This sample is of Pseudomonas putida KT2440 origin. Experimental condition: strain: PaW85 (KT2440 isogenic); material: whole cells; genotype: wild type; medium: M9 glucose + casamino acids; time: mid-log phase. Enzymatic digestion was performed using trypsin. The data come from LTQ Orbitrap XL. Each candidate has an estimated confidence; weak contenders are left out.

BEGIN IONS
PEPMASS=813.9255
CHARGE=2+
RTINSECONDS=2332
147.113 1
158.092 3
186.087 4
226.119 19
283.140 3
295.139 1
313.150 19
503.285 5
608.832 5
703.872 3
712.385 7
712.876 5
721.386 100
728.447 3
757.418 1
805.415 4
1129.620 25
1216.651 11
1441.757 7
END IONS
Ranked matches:
1. NAPQSPNSTKVEQVK (highly likely, 90%)
Share of listed intensity explained: 97% | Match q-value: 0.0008 | From protein: methylmalonate-semialdehyde dehydrogenase (CoA acylating) (mmsA-II, Q88E01) | Location: 2-16 | Neutral mass: 1625.836 Da
Ion assignments: 147.113 [y1], 503.285 [y4], 1129.620 [y10], 1216.651 [y11], 608.832 [y11++], 1441.757 [y13], 721.386 [y13++], 186.087 [b2], 283.140 [b3], 712.385 [y13-H2O++], 712.876 [y13-NH3++], 158.092 [a2], 805.415 [parent-NH3++], 226.119 [internal-PQ], 295.139 [internal-PQS-H2O], 313.150 [internal-PQS]